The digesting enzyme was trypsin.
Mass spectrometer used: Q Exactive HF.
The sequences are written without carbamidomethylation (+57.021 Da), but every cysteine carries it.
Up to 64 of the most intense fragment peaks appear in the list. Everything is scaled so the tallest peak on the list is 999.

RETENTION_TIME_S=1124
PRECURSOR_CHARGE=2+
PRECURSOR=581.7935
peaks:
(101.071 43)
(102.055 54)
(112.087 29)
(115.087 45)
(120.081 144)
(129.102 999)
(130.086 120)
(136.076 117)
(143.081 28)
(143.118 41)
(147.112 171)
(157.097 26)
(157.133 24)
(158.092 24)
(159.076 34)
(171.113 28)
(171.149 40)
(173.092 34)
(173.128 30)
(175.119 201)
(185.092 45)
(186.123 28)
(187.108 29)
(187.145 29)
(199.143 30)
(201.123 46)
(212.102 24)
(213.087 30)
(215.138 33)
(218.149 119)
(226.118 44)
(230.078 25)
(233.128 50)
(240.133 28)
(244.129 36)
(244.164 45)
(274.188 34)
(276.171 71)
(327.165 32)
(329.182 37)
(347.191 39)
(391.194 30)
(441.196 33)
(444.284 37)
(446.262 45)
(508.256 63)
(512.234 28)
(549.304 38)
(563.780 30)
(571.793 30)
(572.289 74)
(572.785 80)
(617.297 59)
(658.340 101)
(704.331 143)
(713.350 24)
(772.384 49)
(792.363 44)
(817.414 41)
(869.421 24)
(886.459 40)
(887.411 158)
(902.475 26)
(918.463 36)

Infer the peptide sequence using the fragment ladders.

A neutral mass of 1161.572 Da follows from the precursor at m/z 581.7935 with charge 2+.

Starting from water plus a proton (19.018), the y series reads from the C-terminus:
y1 147.112: +128.094 = K
y2 218.149: +71.037 = A
y3 347.191: +129.042 = tentatively E
y4 446.262: +99.071 = V
y6 658.340: +212.078 = a gap (could be D + P, in either order)
y7 772.384: +114.044 = N
y8 887.411: +115.027 = D
From the end of the y ladder to the whole peptide (MH+): 275.17 = a gap (could be F + K, in either order)

b series, N-terminal end first, starting from the mass of a proton (1.007):
b2 276.171: +275.164 = a gap (could be F + K, in either order)
b3 391.194: +115.023 = D

So far the sequence reads <275.164>DN<212.078>V<129.042>AK, with masses in place of the unread parts.

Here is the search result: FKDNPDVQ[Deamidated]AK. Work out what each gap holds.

The gap of 275.164 is FK, calculated 275.163.
The gap of 212.078 is PD, calculated 212.080.
The gap of 129.042 is Q[Deamidated], calculated 129.043.
Peptide mass: 1161.567 Da (calculated).

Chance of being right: 0.99
Peak labels:
immonium F: 120.081
y1-H2O: 129.102
y1-NH3: 130.086
y1: 147.112
y2-NH3: 201.123
y2: 218.149
b2: 276.171
y3-H2O: 329.182
y3: 347.191
b3: 391.194
internal PDVQ[Deamidated]: 441.196
y4: 446.262
y9^2+: 508.256
internal PDVQ[Deamidated]A: 512.234
precursor-H2O^2+: 572.785
y6: 658.340
y7: 772.384
y8: 887.411